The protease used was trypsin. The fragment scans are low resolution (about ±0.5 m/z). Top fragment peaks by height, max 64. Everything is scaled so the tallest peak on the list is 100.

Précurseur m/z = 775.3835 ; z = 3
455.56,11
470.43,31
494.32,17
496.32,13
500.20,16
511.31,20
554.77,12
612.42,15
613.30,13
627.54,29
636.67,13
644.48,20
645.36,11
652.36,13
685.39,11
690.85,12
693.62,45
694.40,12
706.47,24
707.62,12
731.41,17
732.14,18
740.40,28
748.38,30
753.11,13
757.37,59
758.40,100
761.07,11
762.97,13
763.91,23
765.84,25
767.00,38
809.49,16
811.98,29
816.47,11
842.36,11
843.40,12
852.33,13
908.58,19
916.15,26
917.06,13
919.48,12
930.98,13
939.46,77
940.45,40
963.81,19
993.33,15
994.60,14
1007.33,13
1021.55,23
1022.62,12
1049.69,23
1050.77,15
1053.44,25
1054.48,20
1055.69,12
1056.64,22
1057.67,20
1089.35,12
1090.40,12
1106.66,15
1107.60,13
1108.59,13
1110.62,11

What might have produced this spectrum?
AHPDFQLVISYNPGYQSLM[Oxidation]K
P(correct): 0.99
Other contenders: none in contention

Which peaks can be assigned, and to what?
470.43 [y8++], 494.32 [y4], 511.31 [b9++], 554.77 [b10++], 636.67 [b11++], 652.36 [y11++], 693.62 [b12++], 758.40 [y13++], 809.49 [b7], 842.36 [y7], 908.58 [b8], 916.15 [b16++], 939.46 [y8], 940.45 [y8 iso1], 1021.55 [b9], 1022.62 [b9 iso1], 1053.44 [y9], 1054.48 [y9 iso1]

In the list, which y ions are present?
y4, y7, y8, y9, y11 and y13.

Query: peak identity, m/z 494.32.
Peak at m/z 494.32, assigned y4: the last 4 residues (SLMK), charge 1+.

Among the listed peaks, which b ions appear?
b7, b8, b9, b10, b11, b12 and b16.

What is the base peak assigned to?
It is y13++ at m/z 758.40: the last 13 residues (VISYNPGYQSLMK), charge 2+.